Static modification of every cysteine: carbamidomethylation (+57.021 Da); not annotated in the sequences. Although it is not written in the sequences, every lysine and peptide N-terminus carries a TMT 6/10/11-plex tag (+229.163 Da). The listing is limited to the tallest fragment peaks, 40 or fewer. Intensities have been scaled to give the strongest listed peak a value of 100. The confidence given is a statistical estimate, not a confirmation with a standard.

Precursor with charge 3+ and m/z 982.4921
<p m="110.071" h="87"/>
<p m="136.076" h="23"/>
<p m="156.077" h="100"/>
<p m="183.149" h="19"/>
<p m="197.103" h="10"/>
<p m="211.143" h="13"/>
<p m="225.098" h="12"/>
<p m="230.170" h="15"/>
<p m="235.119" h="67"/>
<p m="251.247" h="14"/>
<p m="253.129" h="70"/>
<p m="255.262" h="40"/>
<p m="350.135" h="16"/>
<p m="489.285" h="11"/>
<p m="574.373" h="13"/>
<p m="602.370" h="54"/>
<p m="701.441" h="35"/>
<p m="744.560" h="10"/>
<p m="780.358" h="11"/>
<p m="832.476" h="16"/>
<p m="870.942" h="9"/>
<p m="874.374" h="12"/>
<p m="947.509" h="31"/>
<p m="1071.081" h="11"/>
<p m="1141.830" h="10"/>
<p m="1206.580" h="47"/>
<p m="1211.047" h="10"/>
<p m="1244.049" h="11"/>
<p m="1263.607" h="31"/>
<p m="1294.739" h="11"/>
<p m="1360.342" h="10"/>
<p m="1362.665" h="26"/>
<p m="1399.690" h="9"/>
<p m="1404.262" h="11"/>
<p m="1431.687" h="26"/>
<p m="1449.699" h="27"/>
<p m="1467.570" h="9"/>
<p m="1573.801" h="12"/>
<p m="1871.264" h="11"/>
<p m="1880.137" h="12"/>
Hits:
1. TTGIVMDSGDGVSHTVPIYEGYALPH (confidence 0.90)
Modifications: only the fixed ones
Elemental formula: C128[13C]4H202N31[15N]O42S
Calculated monoisotopic mass: 2944.4480 Da
Mass error: +2.2 ppm
Share of listed intensity explained: 77%
Cleavages seen: 11 of 25
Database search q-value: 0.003
Specificity: one end was not made by the enzyme
Residues the ladder does not order: T1-G3, S8-D10, H14-L24
Peak identities:
156.08: y1
253.13: y2
489.29: b3
602.37: b4
701.44: b5
832.48: b6
947.51: b7
1206.58: b10
1263.61: b11
1362.67: b12
1449.70: b13
235.12: y2-18
1431.69: b13-18
574.37: a4
183.15: internal PI-28
197.10: internal SH-28
211.14: internal PI
225.10: internal SH
350.14: internal YEG
110.07: imm H
136.08: imm Y
230.17: whole tag

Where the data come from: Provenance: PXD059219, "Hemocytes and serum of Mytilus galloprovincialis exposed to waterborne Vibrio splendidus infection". Origin (species): Mytilus galloprovincialis. Sample details: run type: fraction series; material: hemocytes; tmt mix: 5 control and 5 Vibrio splendidus infected pools; fraction: high pH fraction 7. Digest: trypsin. Instrument = LTQ Orbitrap Elite.